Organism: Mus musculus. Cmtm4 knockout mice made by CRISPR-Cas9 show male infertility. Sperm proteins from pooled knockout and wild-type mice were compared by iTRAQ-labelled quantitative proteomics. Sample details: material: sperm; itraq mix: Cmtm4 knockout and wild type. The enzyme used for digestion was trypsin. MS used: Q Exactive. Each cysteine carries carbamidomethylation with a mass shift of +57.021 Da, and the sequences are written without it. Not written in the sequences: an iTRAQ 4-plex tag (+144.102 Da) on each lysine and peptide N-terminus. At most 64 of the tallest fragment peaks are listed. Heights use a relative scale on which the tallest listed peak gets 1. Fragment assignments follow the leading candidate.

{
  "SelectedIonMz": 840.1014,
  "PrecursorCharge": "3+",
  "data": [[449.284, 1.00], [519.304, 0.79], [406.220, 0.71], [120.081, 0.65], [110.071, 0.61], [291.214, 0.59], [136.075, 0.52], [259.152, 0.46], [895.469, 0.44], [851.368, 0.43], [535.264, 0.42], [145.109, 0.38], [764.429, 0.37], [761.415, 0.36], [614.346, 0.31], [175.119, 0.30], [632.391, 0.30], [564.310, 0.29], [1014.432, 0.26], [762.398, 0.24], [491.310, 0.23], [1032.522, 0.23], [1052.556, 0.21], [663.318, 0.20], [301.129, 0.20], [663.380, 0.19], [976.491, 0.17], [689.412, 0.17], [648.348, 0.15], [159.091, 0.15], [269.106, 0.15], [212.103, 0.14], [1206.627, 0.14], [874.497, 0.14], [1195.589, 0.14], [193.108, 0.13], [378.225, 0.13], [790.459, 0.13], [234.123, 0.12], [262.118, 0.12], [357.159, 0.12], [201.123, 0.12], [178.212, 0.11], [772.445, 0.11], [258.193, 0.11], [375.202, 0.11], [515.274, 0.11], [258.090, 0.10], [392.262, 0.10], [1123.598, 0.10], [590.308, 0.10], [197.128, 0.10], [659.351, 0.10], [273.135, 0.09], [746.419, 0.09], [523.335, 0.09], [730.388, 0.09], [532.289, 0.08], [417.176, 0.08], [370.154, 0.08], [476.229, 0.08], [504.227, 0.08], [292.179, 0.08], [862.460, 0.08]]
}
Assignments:
| m/z | ion |
|---|---|
| 291.21 | y1 +K |
| 392.26 | y2 +T |
| 449.28 | y3 +G |
| 564.31 | y4 +D |
| 663.38 | y5 +V |
| 764.43 | y6 +T |
| 895.47 | y7 +M |
| 1032.52 | y8 +H |
| 1195.59 | y9 +Y |
| 259.15 | b1 +N |
| 406.22 | b2 +F |
| 519.30 | b3 +I |
| 632.39 | b4 +I |
| 689.41 | b5 +G |
| 790.46 | b6 +T |
| 1052.56 | b8 +FD |
| 1123.60 | b9 +A |
| 746.42 | y6-H2O |
| 772.45 | b6-H2O |
| 1206.63 | b10-H2O |
| 378.23 | a2 |
| 491.31 | a3 |
| 201.12 | int(TV) |
| 269.11 | int(HM) |
| 273.14 | int(YH-CO) |
| 301.13 | int(YH) |
| 370.15 | int(HMT) |
| 110.07 | immonium H |
| 120.08 | immonium F |
| 136.08 | immonium Y |
| 145.11 | whole tag |
Suggested sequence: NFIIGTFDATVYHMTVDGTK
ID confidence: 99%
Also possible: none found
Modifications: only the fixed ones
Mass error: +0.3 ppm
Matched intensity: 65%
Backbone bonds with an ion: 17 of 19
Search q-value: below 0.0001
From protein: Cilia- and flagella-associated protein 251 (Cfap251, E9Q743)
Measured neutral mass: 2517.282 Da
Residues whose order the peaks leave open: F7-D8, T10-V11